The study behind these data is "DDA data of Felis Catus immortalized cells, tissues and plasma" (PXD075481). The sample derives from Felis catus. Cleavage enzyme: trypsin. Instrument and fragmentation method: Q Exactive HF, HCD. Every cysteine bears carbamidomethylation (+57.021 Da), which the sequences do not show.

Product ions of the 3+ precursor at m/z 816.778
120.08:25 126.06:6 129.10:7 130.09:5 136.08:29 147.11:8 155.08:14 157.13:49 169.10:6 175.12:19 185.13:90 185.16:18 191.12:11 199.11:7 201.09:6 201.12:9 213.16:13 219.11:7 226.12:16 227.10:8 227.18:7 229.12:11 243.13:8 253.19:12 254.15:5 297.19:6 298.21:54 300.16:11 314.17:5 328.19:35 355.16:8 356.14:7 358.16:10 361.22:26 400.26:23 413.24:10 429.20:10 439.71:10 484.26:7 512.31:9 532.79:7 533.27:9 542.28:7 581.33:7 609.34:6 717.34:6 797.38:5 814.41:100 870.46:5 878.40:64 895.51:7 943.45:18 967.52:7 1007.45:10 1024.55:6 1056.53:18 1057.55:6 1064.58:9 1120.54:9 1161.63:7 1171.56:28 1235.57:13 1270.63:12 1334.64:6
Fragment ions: 400.26 y4, 226.12 b3, 155.08 b2, 147.11 y1, 895.51 y9-64, 129.10 y1-18, 609.34 b8, 130.09 y1-17
Putative peptide: GPAVGGGLPGISVQGLEGNLQM[Oxidation]PGVK [uncertain]
Observed mass: 2447.312 Da
Apparently also in the isolation window: AILVDLEPGTM[Oxidation]DSVR (2+, m/z 816.41): 175.12 y1, 185.13 b2, 298.21 b3, 361.22 y3, 512.31 b5, 878.40 y8, 1007.45 y9, 1120.54 y10, 1235.57 y11, 1334.64 y12